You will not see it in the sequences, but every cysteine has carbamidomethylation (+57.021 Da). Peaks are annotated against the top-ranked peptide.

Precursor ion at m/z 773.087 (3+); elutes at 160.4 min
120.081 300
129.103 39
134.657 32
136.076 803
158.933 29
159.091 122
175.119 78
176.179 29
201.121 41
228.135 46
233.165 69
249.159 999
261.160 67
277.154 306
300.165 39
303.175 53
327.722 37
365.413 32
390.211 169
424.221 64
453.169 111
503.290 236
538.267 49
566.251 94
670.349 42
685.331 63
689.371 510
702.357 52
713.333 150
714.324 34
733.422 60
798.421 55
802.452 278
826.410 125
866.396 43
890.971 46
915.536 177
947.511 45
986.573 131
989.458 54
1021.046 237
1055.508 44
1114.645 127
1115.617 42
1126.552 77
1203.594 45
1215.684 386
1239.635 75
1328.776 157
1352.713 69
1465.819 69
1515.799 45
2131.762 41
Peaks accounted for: 249.159: a(2) | 136.076: immonium Y | 689.371: y(5) | 1215.684: y(10) | 277.154: b(2) | 120.081: immonium F | 802.452: y(6) | 1021.046: y(17)^2 | 503.290: y(4) | 915.536: y(7) | 390.211: y(3) | 1328.776: y(11) | 986.573: y(8) | 1114.645: y(9) | 159.091: immonium W | 453.169: internal-DEAH | 175.119: y(1) | 233.165: internal-IF-CO | 1465.819: y(12) | 261.160: internal-IF | 424.221: b(3) | 733.422: y(12)^2 | 989.458: b(8) | 303.175: y(2) | 890.971: y(15)^2 | 1203.594: b(10) | 1515.799: b(13) | 947.511: y(16)^2 | 201.121: internal-LS
Assignment: YIFIDEAHITQALIWLSQR (confident)
Mods: none
Elemental formula: C109H165N27O29
Theoretical neutral mass: 2316.2267 Da
From protein: Alpha-2-macroglobulin (A2M, P01023)
Position in protein: 1055-1073
Termini: one end was not made by the enzyme
Order taken from the database: Y1-I2, D5-A7

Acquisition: The analysed material came from Homo sapiens. Conditions of this sample: material: L-PRF conditioned medium; extract: conditioned medium, 3 kDa ultrafiltration. The digestion used trypsin. The mass spectrometer used was LTQ Orbitrap Elite, with HCD as the fragmentation method.